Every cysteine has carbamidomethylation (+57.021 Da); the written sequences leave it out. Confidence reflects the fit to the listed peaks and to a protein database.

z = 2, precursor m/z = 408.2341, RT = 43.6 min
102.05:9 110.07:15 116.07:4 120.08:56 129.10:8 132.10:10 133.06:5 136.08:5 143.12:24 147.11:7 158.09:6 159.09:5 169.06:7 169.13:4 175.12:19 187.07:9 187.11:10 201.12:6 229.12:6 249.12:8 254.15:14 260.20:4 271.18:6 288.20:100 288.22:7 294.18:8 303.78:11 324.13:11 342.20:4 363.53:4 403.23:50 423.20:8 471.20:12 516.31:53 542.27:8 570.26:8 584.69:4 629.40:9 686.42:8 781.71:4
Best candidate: EGILDLR, high
Molecular formula: C35H62N10O12
Bond coverage: 6 of 6
Order not shown by the fragments: none
Labelled peaks:
ion	m/z
y1	175.12
y2	288.20
y3	403.23
y4	516.31
y5	629.40
y6	686.42
b2	187.07
y1-17	158.09
y2-17	271.18
b2-18	169.06
a1	102.05
internal-LD-28	201.12
internal-LD	229.12
internal-ILD	342.20

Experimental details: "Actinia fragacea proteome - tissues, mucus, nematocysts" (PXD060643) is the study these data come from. Biological source: Actinia fragacea. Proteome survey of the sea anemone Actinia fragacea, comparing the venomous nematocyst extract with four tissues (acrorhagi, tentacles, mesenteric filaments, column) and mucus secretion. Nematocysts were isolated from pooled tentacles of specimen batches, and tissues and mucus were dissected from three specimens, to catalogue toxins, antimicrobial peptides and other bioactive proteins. Sample details: extract: SDT buffer protein extract, trypsin digest. The protease here was trypsin. The peptide ions were fragmented by HCD; the mass spectrometer was Q Exactive HF.